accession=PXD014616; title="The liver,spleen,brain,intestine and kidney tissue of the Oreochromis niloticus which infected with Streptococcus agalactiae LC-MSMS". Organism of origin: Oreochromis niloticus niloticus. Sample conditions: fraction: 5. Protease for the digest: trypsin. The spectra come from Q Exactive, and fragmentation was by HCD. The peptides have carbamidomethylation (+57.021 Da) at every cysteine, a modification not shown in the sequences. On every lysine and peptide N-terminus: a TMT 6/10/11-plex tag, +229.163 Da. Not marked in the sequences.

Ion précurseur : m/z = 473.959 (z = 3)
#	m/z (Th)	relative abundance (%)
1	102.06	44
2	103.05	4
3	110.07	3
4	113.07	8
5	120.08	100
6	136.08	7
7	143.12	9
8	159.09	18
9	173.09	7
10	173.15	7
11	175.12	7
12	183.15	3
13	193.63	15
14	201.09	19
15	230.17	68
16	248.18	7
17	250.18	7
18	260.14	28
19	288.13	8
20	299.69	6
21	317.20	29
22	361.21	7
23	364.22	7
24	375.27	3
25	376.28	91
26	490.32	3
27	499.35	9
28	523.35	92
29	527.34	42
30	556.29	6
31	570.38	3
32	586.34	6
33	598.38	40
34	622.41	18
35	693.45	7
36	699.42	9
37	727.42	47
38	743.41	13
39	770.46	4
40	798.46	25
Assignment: SPIAEAVFK
Conf.: very high
PTMs: only the fixed ones | Chemical formula: C61[13C]8H112N12[15N]2O17 | Explained intensity: 78% | Cleavages seen: 7 of 8 | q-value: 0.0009 | Protein: Low molecular weight phosphotyrosine protein phosphatase (ACP1, A0A669AV41) | Taxon: Oreochromis niloticus | Observed mass: 1418.855 Da | Order taken from the database: P2-I3
Peaks accounted for: imm. E at 102.06 | imm. F at 120.08 | internal-AE-CO at 173.09 | internal-AE at 201.09 | cleaved tag at 230.17 | b(1) at 317.20 | y(1) at 376.28 | a(3) at 499.35 | y(2) at 523.35 | b(3) at 527.34 | a(4) at 570.38 | b(4) at 598.38 | y(3) at 622.41 | y(4) at 693.45 | a(5) at 699.42 | b(5) at 727.42 | a(6) at 770.46 | b(6) at 798.46